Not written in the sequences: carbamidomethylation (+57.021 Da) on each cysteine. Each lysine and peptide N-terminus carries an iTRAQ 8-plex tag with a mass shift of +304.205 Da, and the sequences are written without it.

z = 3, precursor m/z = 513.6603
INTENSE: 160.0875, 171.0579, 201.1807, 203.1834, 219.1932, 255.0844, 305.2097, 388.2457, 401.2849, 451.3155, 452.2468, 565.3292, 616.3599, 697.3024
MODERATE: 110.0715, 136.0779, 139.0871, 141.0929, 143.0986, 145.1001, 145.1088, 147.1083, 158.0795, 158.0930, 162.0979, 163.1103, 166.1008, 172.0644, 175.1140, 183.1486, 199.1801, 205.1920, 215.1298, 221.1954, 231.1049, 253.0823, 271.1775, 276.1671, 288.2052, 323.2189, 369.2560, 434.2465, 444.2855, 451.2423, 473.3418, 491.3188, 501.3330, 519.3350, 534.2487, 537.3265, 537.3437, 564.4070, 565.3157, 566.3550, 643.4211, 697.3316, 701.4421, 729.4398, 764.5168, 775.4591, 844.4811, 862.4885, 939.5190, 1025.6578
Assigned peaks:
| m/z | ion |
|---|---|
| 451.32 | y1 |
| 452.25 | b1 |
| 565.33 | b2 |
| 305.21 | whole tag |
| 564.41 | y2 |
| 501.33 | b2-CH4SO |
| 537.34 | a2 |
| 764.52 | y4 |
| 862.49 | b5 |
| 775.46 | b4 |
| 844.48 | b5-H2O |
Best candidate: M[Oxidation]LPLSLLK (confidence 99%)
Mods: oxidation on M1
Theoretical neutral mass: 1537.9727 Da
Precursor error: -8.8 ppm
Intensity explained: 28%
Bond coverage: 6 of 7
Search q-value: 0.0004
Protein match: U6 snRNA-associated Sm-like protein LSm4 (Lsm4, Q9QXA5)
Species: Mus musculus
Residues the ladder does not order: P3-L4

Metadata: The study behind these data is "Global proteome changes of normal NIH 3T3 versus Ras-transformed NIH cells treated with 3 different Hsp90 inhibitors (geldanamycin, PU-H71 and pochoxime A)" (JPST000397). Source species: Mus musculus. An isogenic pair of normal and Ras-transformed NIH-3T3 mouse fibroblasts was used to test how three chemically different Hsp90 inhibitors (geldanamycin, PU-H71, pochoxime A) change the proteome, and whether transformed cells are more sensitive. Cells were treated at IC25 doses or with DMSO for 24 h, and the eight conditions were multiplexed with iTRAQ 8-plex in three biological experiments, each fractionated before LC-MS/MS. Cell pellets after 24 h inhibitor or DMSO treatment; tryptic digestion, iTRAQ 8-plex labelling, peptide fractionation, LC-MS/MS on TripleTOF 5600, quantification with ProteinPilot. The sample: material: cultured fibroblast cells; time: 24 h treatment; medium: DMEM with 10% fetal bovine serum; mixed in run: normal NIH-3T3 and Ras-transformed NIH-3T3 cells treated with vehicle (DMSO), geldanamycin, PU-H71 or pochoxime A. The sample was digested using trypsin. Instrument = TripleTOF 5600.